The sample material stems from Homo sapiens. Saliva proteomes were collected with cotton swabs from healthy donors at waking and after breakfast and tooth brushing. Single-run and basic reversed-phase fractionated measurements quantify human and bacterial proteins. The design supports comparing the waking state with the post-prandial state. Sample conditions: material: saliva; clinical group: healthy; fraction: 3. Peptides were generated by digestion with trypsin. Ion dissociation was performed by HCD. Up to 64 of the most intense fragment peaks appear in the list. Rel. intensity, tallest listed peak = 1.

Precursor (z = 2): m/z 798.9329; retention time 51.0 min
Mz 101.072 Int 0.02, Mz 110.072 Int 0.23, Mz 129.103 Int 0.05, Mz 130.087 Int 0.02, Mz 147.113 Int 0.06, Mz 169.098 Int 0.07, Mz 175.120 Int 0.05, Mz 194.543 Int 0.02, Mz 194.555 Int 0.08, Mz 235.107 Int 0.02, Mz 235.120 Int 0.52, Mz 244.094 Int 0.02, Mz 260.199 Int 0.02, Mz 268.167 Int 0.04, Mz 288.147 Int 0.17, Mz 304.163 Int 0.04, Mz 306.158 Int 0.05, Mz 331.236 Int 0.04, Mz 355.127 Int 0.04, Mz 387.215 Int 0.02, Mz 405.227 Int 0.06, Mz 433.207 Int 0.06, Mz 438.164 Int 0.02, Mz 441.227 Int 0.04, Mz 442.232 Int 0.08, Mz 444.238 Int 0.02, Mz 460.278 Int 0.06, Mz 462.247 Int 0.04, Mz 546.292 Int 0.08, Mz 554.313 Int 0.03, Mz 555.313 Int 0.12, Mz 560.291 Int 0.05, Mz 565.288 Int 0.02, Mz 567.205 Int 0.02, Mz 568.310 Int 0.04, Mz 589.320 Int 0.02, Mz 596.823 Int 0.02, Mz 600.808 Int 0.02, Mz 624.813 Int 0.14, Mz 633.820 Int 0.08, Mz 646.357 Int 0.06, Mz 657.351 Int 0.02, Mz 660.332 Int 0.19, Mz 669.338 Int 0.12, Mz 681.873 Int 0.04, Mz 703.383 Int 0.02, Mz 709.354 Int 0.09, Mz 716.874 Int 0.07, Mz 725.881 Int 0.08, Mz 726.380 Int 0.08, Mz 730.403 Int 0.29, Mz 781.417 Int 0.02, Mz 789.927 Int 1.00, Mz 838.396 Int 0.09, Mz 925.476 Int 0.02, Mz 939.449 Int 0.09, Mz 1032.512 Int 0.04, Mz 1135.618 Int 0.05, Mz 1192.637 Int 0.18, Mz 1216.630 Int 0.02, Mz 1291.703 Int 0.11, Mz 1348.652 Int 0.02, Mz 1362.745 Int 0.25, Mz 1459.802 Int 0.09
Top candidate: HPAVGPIQAHQ[Deamidated]EALK
Probability correct: 0.99
Also possible: none
Mods: deamidation on Q11
Monoisotopic mass: 1595.8420 Da
Intensity explained: 81%
Bond coverage: 12 of 14
Order taken from the database: P6-I7, Q8-A9
Peak assignments: 147.11: y1, 260.20: y2, 331.24: y3, 460.28: y4, 589.32: y5, 726.38: y6, 925.48: y8, 1135.62: y10, 568.31: y10++, 1192.64: y11, 596.82: y11++, 1291.70: y12, 646.36: y12++, 1362.75: y13, 681.87: y13++, 1459.80: y14, 730.40: y14++, 235.12: b2, 306.16: b3, 405.23: b4, 462.25: b5, 633.82: b12++, 669.34: b13++, 725.88: b14++, 129.10: y1-H2O, 130.09: y1-NH3, 709.35: y6-NH3, 288.15: b3-H2O, 387.22: b4-H2O, 444.24: b5-H2O, 560.29: b11-H2O++, 624.81: b12-H2O++, 660.33: b13-H2O++, 716.87: b14-H2O++, 789.93: prec-H2O++, 169.10: internal-PA, 268.17: internal-PAV, 101.07: imm(Q), 110.07: imm(H)